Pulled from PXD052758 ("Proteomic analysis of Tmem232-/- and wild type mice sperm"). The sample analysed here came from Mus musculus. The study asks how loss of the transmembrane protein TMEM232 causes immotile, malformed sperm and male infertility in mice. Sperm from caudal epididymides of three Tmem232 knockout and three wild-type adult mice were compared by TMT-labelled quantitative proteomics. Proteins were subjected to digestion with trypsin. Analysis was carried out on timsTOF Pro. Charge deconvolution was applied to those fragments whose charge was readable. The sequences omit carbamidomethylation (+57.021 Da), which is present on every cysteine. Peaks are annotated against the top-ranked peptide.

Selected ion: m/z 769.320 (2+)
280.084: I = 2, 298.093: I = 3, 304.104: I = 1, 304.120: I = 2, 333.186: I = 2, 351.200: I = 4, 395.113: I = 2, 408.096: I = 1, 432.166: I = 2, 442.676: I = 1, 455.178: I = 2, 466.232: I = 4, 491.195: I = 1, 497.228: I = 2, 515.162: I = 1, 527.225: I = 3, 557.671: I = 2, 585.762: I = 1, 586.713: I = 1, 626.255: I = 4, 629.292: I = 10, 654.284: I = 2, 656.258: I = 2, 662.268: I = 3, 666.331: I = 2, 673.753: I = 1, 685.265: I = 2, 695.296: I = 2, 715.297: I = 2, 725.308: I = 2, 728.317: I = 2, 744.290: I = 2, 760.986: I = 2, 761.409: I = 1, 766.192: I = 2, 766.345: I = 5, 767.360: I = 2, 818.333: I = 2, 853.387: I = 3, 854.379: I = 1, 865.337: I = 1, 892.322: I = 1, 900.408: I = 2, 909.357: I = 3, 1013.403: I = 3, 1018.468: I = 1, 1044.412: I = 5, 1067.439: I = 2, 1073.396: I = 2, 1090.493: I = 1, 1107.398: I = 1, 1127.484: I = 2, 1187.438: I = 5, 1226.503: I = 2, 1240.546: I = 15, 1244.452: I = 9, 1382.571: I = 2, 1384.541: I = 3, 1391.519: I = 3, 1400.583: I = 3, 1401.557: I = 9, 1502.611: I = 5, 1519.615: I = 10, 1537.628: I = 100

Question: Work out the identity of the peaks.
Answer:
- y3, 351.200
- y4, 466.232
- y5, 629.292
- y6, 766.345
- y7, 853.387
- y8, 1013.403
- y10, 1240.546
- y11, 1400.583
- b2, 298.093
- b5, 685.265
- b7, 909.357
- b7²⁺, 455.178
- b9, 1187.438
- b10, 1244.452
- b11, 1391.519
- y11-H2O, 1382.571
- b2-H2O, 280.084
- b3-NH3, 395.113
- b7-NH3, 892.322
- precursor, 1537.628

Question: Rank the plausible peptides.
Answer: HCNLCSHYDGFK, confident

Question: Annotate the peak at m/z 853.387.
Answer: What appears at m/z 853.387 is y7, namely the last 7 residues (SHYDGFK), charge 1+.

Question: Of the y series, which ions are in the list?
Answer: y3, y4, y5, y6, y7, y8, y10 and y11.

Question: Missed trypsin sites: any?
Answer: No.